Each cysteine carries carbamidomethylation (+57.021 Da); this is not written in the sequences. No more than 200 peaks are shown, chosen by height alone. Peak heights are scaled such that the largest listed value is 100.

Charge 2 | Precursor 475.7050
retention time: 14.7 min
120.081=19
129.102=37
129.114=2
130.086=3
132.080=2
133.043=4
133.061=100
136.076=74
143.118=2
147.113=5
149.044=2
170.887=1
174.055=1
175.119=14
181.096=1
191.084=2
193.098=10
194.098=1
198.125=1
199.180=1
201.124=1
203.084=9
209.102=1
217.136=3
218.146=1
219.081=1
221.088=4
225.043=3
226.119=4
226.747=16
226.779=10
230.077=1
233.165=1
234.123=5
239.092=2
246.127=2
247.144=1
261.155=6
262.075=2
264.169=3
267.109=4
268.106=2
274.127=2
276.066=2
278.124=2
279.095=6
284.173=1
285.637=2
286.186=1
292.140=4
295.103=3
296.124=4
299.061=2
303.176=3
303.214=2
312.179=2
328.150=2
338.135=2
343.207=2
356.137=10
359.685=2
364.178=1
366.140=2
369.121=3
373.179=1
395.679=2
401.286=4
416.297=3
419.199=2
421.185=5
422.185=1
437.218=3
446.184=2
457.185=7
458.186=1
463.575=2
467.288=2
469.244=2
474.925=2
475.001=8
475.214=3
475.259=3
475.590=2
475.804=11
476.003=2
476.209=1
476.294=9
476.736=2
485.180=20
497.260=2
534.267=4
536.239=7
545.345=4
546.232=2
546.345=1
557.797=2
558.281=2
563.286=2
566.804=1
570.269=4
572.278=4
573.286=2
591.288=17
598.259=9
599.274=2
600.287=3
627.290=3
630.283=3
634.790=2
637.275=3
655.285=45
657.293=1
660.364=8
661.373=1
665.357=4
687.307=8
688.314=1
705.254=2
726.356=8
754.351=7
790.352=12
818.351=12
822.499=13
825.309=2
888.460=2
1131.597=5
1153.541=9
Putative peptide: M[Oxidation]AHELGYN (prob. 0.90) / MAH[Oxidation]ELGYN (prob. 0.05)
Modifications: oxidation on M1 | Molecular formula: C40H59N11O14S | Monoisotopic mass: 949.3964 Da | Matched intensity: 48% | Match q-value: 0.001 | Peptide ends: one end was not made by the enzyme | Order not fixed by the main ion series: M1-A2
Interpreted peaks, taking the likeliest candidate: {"133.061": "y1", "136.076": "imm(Y)", "655.285": "b6", "485.180": "b4", "591.288": "b6-CH4SO", "818.351": "b7", "790.352": "a7", "356.137": "b3", "598.259": "b5", "754.351": "b7-CH4SO", "457.185": "a4", "279.095": "y2-NH3", "421.185": "b4-CH4SO", "292.140": "b3-CH4SO", "534.267": "b5-CH4SO", "296.124": "y2", "570.269": "a5", "267.109": "internal HE", "627.290": "a6", "637.275": "b6-H2O", "328.150": "b6++", "191.084": "a2", "209.102": "internal AH", "219.081": "b2", "422.185": "b4-CH4SO M+1", "458.186": "a4 M+1"}

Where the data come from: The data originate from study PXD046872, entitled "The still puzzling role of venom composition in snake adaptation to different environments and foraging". Sample details: material: venom (pooled per species); extract: in-solution tryptic digest (FASP); setting: wild-caught, Amazon rainforest. Cleaved with trypsin. Analysis was carried out on Orbitrap Exploris 480.